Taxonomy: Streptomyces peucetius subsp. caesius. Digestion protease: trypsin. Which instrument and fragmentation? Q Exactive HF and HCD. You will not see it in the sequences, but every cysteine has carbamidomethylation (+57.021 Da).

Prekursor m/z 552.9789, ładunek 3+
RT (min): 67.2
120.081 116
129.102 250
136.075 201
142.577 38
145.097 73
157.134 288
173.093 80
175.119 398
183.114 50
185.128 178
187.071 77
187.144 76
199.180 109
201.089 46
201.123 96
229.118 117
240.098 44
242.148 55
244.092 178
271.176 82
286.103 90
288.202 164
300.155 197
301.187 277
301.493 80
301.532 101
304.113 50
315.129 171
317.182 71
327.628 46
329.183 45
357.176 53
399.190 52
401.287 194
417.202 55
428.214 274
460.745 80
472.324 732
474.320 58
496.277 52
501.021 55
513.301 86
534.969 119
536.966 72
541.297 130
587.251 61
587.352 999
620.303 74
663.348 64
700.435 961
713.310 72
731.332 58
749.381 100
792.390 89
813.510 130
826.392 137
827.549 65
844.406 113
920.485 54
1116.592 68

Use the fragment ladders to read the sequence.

For precursor m/z 552.9789 and charge 3+: neutral mass 1655.915 Da.

y series (read from the C-terminus; start 19.018, water plus a proton):
y1 175.119: +156.101 = R
y2 288.202: +113.083 = L/I
y3 401.287: +113.085 = L/I
y4 472.324: +71.037 = A
y5 587.352: +115.028 = D
y6 700.435: +113.083 = L/I
y7 813.510: +113.075 = L/I
The whole peptide (MH+) lies 843.41 above the last y ion, matching a gap that this step does not resolve

b ladder (N-terminus first), start = proton (1.007):
b2 185.128: +184.121 = possibly A + L/I (order not shown)
b3 300.155: +115.027 = D
b4 428.214: +128.059 = Q
b5 541.297: +113.083 = L/I
b? 844.406: +303.109 = a gap that this step does not resolve

These singly charged ions give only part of the sequence: [184.121 Da]DQL[303.109 Da]LLDALLR. Mass does not tell L from I, so L stands for either.

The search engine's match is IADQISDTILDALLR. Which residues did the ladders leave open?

184.121: IA, 184.121 by calculation
303.109: SDT, 303.107 by calculation
The peptide's calculated mass is 1655.909 Da.

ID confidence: high
Peak labels: 157.134: a2 | 175.119: y1 | 183.114: internal IS-H2O | 185.128: b2 | 187.071: internal AD | 201.123: internal IS | 229.118: internal LD | 242.148: internal QI | 244.092: internal DQ | 271.176: y2-NH3 | 286.103: internal SDT-H2O | 288.202: y2 | 300.155: b3 | 304.113: internal SDT | 315.129: internal ADQ | 329.183: internal QIS | 357.176: internal DQI | 401.287: y3 | 428.214: b4 | 472.324: y4 | 513.301: a5 | 541.297: b5 | 587.352: y5 | 700.435: y6 | 813.510: y7 | 826.392: b8-H2O | 844.406: b8